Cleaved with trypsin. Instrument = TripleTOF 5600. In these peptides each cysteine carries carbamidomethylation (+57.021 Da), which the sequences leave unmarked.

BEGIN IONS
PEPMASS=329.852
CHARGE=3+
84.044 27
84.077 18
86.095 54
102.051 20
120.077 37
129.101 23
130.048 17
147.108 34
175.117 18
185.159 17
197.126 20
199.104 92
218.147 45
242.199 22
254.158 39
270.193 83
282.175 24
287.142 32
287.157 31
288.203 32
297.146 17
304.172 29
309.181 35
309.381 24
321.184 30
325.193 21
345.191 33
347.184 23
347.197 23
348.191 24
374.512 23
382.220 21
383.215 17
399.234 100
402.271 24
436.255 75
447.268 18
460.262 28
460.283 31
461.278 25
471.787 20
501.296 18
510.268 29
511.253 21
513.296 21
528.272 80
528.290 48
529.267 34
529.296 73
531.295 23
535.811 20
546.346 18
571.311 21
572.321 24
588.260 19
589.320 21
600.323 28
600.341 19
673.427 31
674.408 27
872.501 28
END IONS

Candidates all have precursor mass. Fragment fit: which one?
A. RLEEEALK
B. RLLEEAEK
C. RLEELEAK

C, that is, RLEELEAK.

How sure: good, 95%
Peak labels:
immonium E-18: 84.044
immonium L/I: 86.095
y1-18: 129.101
y2: 218.147
a2: 242.199
b2: 270.193
b5(2+): 321.184
y3: 347.197
b3: 399.234
y4: 460.283
b4-18: 510.268
b4-17: 511.253
b4: 528.272
y5-18: 571.311
y5: 589.320